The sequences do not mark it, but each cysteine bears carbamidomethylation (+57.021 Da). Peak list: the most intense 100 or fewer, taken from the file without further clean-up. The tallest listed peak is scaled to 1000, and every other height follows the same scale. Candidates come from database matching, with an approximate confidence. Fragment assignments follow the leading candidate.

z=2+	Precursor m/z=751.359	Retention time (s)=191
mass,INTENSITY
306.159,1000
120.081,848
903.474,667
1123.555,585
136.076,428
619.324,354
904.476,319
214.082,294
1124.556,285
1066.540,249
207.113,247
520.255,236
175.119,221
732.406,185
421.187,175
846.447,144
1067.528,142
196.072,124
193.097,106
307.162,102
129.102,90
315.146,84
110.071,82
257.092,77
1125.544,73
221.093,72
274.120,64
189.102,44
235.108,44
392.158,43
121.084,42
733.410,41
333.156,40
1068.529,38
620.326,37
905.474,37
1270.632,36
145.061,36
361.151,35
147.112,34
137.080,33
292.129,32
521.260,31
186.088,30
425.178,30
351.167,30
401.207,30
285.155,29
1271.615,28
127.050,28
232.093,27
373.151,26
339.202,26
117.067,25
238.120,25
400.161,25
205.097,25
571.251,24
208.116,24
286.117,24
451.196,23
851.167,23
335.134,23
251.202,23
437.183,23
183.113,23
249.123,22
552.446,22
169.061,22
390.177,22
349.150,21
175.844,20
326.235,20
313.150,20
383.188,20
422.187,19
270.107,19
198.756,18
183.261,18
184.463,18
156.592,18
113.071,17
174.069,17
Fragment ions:
y1 175.12
y2 306.16
y3 421.19
y4 520.26
y5 619.32
y6 732.41
y7 846.45
y8 903.47
y9 1066.54
y10 1123.56
y11 1270.63
b2 145.06
b3 232.09
b2-H2O 127.05
b3-H2O 214.08
b4-H2O 361.15
a2 117.07
internal-GY-CO 193.10
internal-FG 205.10
internal-SF-CO 207.11
internal-GY 221.09
internal-SF 235.11
internal-SFG-H2O 274.12
internal-GNL 285.16
internal-SFG 292.13
internal-YGN 335.13
internal-GYGN 392.16
imm(F) 120.08
imm(Y) 136.08
imm(F) iso1 121.08
imm(Y) iso1 137.08
internal-SF-CO iso1 208.12
y2 iso1 307.16
y3 iso1 422.19
y4 iso1 521.26
y5 iso1 620.33
y6 iso1 733.41
y8 iso1 904.48
y8 iso2 905.47
y10 iso1 1124.56
Peptide call: GSSFGYGNLVVDMR
Est. probability: 99%
Alternatives: -
Modified residues: none; Formula: C65H100N18O21S; Explained intensity: 82%; Protein: 2-dehydro-3-deoxyphosphooctonate aldolase (kdsA, P56060); Observed mass: 1500.703 Da

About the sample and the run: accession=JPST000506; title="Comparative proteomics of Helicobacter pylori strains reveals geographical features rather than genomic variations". Sample details: organism: Helicobacter pylori. Proteolytic enzyme: trypsin.